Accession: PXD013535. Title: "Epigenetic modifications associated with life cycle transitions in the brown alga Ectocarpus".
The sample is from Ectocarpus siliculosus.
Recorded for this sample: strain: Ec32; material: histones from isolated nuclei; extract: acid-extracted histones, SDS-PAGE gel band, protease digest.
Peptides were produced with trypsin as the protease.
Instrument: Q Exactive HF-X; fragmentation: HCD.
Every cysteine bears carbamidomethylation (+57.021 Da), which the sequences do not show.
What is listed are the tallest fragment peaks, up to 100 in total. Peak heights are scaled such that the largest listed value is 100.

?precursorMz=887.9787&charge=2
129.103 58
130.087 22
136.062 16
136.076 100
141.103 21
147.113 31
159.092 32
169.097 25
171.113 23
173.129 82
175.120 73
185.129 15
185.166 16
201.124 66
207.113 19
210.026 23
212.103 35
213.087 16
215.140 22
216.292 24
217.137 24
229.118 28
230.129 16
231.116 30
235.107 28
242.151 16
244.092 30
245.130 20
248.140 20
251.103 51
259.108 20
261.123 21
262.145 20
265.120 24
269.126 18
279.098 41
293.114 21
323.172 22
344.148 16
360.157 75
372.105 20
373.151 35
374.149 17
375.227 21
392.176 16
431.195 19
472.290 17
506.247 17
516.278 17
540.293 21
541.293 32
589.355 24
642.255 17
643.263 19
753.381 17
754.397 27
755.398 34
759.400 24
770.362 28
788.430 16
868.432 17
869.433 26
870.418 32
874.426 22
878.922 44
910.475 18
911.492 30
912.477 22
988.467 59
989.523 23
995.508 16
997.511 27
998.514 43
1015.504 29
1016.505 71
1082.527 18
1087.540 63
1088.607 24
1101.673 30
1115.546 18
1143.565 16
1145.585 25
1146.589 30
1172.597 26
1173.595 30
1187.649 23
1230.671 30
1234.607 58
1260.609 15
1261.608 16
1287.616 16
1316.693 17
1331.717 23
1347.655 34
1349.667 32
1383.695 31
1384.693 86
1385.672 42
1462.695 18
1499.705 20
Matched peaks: 147.113 y1 +K | 262.145 y2 +D | 375.227 y3 +L | 589.355 y5 +TL | 1101.673 y10 | 1230.671 y11 +E | 1331.717 y12 +T | 201.124 b2 +TV | 129.103 y1-H2O | 130.087 y1-NH3 | 1383.695 b13-NH3 | 173.129 a2
Match: TVDQTEANTLLTLLDK
ID confidence: 90%
Modified residues: none
Bonds covered: 8 of 15
Precursor neutral mass: 1773.943 Da
Order taken from the database: T1-V2, D3-Q4, A7-L11, T12-L13